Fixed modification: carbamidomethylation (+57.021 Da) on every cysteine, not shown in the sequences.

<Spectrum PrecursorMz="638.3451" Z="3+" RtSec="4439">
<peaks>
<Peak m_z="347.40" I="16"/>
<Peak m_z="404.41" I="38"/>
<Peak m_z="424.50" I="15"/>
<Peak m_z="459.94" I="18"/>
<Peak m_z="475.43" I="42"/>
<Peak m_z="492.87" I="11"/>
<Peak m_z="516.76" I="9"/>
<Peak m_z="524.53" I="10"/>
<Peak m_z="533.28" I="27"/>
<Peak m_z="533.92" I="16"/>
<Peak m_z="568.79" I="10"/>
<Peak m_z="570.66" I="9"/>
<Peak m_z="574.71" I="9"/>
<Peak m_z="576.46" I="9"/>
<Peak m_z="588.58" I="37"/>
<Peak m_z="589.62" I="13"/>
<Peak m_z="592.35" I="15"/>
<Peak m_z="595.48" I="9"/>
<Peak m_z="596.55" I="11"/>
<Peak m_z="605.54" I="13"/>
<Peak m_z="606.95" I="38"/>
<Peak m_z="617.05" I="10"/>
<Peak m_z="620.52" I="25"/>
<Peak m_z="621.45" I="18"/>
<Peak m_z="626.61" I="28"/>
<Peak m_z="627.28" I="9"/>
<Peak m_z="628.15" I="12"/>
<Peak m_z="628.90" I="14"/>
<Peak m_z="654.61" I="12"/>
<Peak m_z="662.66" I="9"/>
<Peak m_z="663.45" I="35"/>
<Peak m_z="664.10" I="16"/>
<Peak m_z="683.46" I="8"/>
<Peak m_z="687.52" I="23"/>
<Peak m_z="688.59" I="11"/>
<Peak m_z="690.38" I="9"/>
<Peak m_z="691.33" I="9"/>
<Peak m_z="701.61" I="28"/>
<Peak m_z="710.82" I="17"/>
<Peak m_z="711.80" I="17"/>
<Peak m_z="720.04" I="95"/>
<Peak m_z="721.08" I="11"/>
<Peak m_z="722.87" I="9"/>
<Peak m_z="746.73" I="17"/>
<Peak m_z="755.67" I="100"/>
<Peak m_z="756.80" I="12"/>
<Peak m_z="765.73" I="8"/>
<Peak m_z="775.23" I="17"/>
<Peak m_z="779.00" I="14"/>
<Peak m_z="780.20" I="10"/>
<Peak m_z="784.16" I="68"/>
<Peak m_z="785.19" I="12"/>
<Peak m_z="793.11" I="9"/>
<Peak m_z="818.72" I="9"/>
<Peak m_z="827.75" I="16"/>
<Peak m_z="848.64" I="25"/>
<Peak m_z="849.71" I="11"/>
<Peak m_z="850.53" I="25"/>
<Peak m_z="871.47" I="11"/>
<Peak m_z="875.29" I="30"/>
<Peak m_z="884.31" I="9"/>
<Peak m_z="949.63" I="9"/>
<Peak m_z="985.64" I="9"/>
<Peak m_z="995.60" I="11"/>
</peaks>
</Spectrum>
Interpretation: QRFEQSAAFFLLAGSLK
P(correct): 99%
Modifications: none
Chemical formula: C89H137N23O24
Theoretical neutral mass: 1912.0207 Da
Precursor error: -3.8 ppm
Bond coverage: 9 of 16
Protein: DmX-like protein 2 (Dmxl2, Q8BPN8)
Precursor neutral mass: 1912.013 Da
Residues the ladder does not order: Q1-A7, L16-K17
Ion assignments: 347.40 -> y3, 404.41 -> y4, 475.43 -> y5, 588.58 -> y6, 701.61 -> y7, 848.64 -> y8, 424.50 -> b7++, 459.94 -> b8++, 606.95 -> b10++, 663.45 -> b11++, 720.04 -> b12++, 755.67 -> b13++, 784.16 -> b14++, 827.75 -> b15++, 884.31 -> b16++ or y16-H2O++, 589.62 -> y6 isotope, 849.71 -> y8 isotope

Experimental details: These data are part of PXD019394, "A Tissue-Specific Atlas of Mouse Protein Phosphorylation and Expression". The material is from Mus musculus. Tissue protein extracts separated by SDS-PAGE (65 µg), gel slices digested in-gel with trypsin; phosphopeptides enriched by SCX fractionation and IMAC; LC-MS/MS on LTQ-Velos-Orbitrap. Protease: trypsin. Dissociation method: CID. Fragments were measured at unit resolution, so match them within 0.5 m/z.